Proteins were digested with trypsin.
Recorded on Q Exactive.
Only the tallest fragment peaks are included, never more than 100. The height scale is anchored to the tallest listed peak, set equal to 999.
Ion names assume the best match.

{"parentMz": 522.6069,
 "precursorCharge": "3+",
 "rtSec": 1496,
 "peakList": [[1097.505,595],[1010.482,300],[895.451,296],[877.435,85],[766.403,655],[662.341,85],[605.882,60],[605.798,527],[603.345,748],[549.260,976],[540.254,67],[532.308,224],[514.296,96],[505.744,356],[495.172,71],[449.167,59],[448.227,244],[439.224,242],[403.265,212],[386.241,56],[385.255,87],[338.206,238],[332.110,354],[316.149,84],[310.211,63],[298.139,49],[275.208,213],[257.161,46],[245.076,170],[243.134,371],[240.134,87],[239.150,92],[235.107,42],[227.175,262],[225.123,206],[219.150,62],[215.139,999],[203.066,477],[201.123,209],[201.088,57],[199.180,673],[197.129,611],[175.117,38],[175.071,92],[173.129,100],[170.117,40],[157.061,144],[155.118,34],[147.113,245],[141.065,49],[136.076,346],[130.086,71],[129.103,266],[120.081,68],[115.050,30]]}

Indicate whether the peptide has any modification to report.
The answer is no.

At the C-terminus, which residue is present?
K (lysine).

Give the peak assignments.
  147.11 y1 +K
  275.21 y2 +K
  403.27 y3 +Q
  532.31 y4 +E
  603.35 y5 +A
  766.40 y6 +Y
  895.45 y7 +E
  448.23 y7++
  1010.48 y8 +D
  505.74 y8++
  1097.51 y9 +S
  549.26 y9++
  605.80 y10++ +L
  662.34 y11++ +L
  243.13 b2 +EL
  129.10 y1-H2O
  130.09 y1-NH3
  385.26 y3-H2O
  386.24 y3-NH3
  514.30 y4-H2O
  877.44 y7-H2O
  439.22 y7-H2O++
  540.25 y9-H2O++
  225.12 b2-H2O
  338.21 b3-H2O
  215.14 a2
  173.13 internal LS-CO
  175.07 internal SD-CO
  199.18 internal LL-CO
  201.09 internal AE
  201.12 internal LS
  203.07 internal SD
  227.18 internal LL
  235.11 internal YA
  245.08 internal DE
  257.16 internal QK
  298.14 internal LSD-H2O
  316.15 internal LSD
  332.11 internal SDE
  495.17 internal SDEY
  136.08 Imm-Y

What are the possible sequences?
ELLLSDEYAEQKK - 99%

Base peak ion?
The signal at m/z 215.139 corresponds to a2, namely the first 2 residues (EL), charge 1+, minus CO.

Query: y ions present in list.
y1, y2, y3, y4, y5, y6, y7, y8, y9, y10 and y11.